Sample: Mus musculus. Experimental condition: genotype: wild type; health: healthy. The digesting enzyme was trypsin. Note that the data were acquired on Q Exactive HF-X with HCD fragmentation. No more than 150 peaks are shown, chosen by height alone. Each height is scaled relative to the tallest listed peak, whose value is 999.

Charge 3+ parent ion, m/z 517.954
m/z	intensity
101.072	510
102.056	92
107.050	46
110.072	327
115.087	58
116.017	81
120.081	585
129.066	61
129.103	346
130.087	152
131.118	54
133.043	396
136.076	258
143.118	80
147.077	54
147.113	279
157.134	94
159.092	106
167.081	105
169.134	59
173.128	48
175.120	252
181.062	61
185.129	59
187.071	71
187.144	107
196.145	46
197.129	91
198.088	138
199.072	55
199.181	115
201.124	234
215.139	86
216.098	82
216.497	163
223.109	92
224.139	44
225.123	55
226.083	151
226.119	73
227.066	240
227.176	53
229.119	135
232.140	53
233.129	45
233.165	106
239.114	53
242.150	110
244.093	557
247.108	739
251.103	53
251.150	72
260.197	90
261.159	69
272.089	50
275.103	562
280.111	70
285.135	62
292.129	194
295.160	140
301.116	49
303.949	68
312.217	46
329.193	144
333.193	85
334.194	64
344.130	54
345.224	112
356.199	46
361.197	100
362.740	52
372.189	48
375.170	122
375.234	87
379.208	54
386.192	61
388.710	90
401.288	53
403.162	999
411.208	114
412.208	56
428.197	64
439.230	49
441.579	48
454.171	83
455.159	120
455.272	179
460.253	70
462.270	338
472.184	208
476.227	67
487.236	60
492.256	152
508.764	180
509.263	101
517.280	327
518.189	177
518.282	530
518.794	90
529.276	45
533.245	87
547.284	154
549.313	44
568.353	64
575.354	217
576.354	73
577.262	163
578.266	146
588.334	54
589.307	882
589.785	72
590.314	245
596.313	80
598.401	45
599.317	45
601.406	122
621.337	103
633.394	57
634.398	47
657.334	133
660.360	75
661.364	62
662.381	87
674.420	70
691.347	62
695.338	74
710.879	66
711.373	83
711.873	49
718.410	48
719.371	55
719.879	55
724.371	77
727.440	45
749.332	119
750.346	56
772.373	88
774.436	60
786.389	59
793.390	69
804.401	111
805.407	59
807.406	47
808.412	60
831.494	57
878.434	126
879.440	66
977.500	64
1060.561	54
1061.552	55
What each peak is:
175.120,y1 +R
375.234,y3 +SL
462.270,y4 +S
575.354,y5 +L
674.420,y6 +V
1060.561,y9 +QEE
599.317,y10++ +H
242.150,b2 +IQ
878.434,b7
977.500,b8 +V
589.307,b10++ +LS
710.879,y12-H2O++
711.373,y12-NH3++
224.139,b2-H2O
225.123,b2-NH3
101.072,immonium Q
102.056,immonium E
110.072,immonium H
576.354,y5 isotope
711.873,y12-NH3++ isotope
879.440,b7 isotope
Proposed sequence: IQIHQEEVLSSLR
Match probability: 99%
Mods: none | Molecular formula: C67H114N20O22 | Calculated mass: 1550.8417 Da | Share of listed intensity explained: 19% | Bond coverage: 8 of 12 | Protein's organism: Mus musculus | Order taken from the database: I1-Q2, Q5-E7, S11-L12
Likely co-fragmented peptide: TFHTIGFC[Carbamidomethyl]PYGPR [z=3] - y3 329.193, y4 492.256, b6 657.334, b7 804.401